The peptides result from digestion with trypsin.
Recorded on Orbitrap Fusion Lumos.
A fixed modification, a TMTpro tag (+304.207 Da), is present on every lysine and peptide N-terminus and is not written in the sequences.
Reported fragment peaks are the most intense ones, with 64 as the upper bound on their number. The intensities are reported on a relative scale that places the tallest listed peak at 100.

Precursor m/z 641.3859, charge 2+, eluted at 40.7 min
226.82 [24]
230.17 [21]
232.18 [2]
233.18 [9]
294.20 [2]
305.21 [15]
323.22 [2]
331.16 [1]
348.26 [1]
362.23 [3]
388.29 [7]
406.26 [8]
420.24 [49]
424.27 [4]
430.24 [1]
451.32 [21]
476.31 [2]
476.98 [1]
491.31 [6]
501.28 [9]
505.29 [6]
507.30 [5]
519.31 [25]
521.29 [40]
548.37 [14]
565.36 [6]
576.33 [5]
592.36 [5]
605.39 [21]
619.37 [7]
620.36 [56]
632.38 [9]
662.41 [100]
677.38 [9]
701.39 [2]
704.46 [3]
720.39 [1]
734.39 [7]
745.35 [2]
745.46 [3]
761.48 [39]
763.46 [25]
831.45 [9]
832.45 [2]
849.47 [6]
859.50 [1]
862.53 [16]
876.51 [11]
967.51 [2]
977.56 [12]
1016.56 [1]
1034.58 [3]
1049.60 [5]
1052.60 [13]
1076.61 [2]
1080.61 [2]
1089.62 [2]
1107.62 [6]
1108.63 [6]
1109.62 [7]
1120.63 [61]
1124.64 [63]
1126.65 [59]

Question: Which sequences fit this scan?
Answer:
  TN[+0.9840]GVGPK	very high

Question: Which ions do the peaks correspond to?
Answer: 305.21 (tag ion), 406.26 (b1), 430.24 (y6-NH3++), 451.32 (y1), 521.29 (b2), 548.37 (y2), 605.39 (y3), 632.38 (prec-H2O++), 677.38 (b4), 704.46 (y4), 734.39 (b5), 761.48 (y5), 831.45 (b6), 876.51 (y6)

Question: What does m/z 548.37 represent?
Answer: The ion at m/z 548.37 is y2, corresponding to the last 2 residues (PK), charge 1+.